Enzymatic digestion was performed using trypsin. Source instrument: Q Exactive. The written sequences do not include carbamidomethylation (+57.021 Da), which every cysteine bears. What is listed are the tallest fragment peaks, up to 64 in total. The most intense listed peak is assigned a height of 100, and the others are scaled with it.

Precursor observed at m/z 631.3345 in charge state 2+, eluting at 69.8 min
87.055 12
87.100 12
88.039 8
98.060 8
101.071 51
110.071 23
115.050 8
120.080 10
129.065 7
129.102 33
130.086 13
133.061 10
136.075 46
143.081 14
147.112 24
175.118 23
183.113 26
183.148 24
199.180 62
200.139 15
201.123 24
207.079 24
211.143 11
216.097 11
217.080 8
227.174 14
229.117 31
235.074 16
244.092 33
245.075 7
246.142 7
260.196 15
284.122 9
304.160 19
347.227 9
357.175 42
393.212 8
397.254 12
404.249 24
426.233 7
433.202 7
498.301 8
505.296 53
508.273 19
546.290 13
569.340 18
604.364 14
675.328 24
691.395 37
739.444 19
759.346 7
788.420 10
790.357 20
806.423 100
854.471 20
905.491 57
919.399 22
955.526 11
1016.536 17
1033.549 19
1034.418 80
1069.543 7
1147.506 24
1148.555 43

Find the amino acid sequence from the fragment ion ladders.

Precursor (2+) at m/z 631.3345: neutral mass 1260.654 Da.

y series, C-terminal end first, starting from the mass of water plus a proton (19.018):
y1 147.112: +128.094 = K
y2 260.196: +113.084 = L/I
y3 347.227: +87.031 = S
y4 404.249: +57.022 = G
y5 505.296: +101.047 = T
y6 604.364: +99.068 = V
y7 691.395: +87.031 = S
y8 806.423: +115.028 = D
y9 905.491: +99.068 = V
y10 1033.549: +128.058 = Q
Gap from the last y ion to MH+: 228.11 = a gap (could be D + L/I, or E + V, or M + P, in either order)

Start at 1.007 (a proton) and follow the b series from the N-terminus:
b2 229.117: +228.110 = a gap (could be D + L/I, or E + V, or M + P, in either order)
b3 357.175: +128.058 = Q

What the steps support is <gap 228.110>QVDSVTGSLK; they leave the rest open. I and L are not distinguished.

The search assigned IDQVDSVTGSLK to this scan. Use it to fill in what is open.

228.110 Da is ID, whose residues add up to 228.111.
Total: 1260.656 Da calculated, 1260.654 Da from the precursor.

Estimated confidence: high
Marked peaks: 806.423 = y(8); 905.491 = y(9); 505.296 = y(5); 101.071 = Imm-Q; 357.175 = b(3); 691.395 = y(7); 129.102 = y(1)-H2O; 229.117 = b(2); 147.112 = y(1); 201.123 = a(2); 404.249 = y(4); 508.273 = y(10)-H2O^2+; 1033.549 = y(10); 260.196 = y(2); 604.364 = y(6); 130.086 = y(1)-NH3; 347.227 = y(3); 88.039 = Imm-D